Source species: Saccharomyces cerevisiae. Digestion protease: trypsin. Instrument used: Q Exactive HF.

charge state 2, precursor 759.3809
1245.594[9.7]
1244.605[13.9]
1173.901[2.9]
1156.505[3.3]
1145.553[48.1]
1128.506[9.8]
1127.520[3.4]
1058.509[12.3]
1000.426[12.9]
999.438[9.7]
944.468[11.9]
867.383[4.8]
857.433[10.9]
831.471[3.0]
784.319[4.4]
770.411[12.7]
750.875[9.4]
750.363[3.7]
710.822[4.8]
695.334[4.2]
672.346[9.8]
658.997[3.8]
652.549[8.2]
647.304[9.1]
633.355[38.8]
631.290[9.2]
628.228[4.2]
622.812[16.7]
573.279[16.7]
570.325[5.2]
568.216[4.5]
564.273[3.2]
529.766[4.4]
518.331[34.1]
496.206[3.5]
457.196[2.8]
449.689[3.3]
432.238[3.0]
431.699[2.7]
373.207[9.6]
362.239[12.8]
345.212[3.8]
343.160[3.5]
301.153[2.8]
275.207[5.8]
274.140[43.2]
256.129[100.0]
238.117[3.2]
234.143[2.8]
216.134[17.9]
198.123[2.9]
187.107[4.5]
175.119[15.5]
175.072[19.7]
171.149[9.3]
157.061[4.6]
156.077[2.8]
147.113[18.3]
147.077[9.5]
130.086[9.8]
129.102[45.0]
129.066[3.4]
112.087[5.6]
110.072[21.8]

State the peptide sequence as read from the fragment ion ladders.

The 2+ precursor ion, m/z 759.3809, has neutral mass 1516.747 Da.

With water plus a proton (19.018) as the starting point, the y ladder from the C-terminus reads:
y1 147.113: +128.095 = K
y2 275.207: +128.094 = K
y3 362.239: +87.032 = S
y? 518.331: +156.092 = a gap (could be R, or G + V, in either order)
y? 633.355: +115.024 = tentatively D
y? 770.411: +137.056 = H
y? 857.433: +87.022 = S
y? 944.468: +87.035 = S
y? 1058.509: +114.041 = N
y? 1145.553: +87.044 = S
y? 1244.605: +99.052 = V
Remaining mass between the last y ion and MH+: 273.15 = a gap, left open

b ions in order from the N-terminus, measured from a proton (1.007):
b2 175.072: +174.065 = a gap (could be A + C, or S + S, in either order)
b3 274.140: +99.068 = V
b4 373.207: +99.067 = V
b? 1000.426: +627.219 = a gap, left open
b? 1156.505: +156.079 = a gap (could be G + V, in either order)
Going from the last b ion to the whole peptide (MH+ minus water): 343.24 = a gap, left open

Result: <174.065>VVSNSSH<115.024><156.079>SKK, incomplete where a mass is shown.

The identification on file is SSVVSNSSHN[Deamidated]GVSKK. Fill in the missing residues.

174.065: SS, 174.064 by calculation
115.024: N[Deamidated], 115.027 by calculation
156.079: GV, 156.090 by calculation
Total: 1516.748 Da calculated, 1516.747 Da from the precursor.

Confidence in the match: 0.99
Peak labels:
147.11 → y1
275.21 → y2
362.24 → y3
518.33 → y5
633.36 → y6
770.41 → y7
857.43 → y8
944.47 → y9
1058.51 → y10
529.77 → y10^2
1145.55 → y11
573.28 → y11^2
1244.61 → y12
622.81 → y12^2
672.35 → y13^2
175.07 → b2
274.14 → b3
373.21 → b4
1000.43 → b10
1156.51 → b12
129.10 → y1-H2O
130.09 → y1-NH3
345.21 → y3-NH3
1128.51 → y11-NH3
564.27 → y11-H2O^2
157.06 → b2-H2O
256.13 → b3-H2O
867.38 → b9-H2O
147.08 → a2
750.36 → precursor-H2O^2
750.88 → precursor-NH3^2
187.11 → int SV
198.12 → int SK-H2O
216.13 → int SK
110.07 → H immonium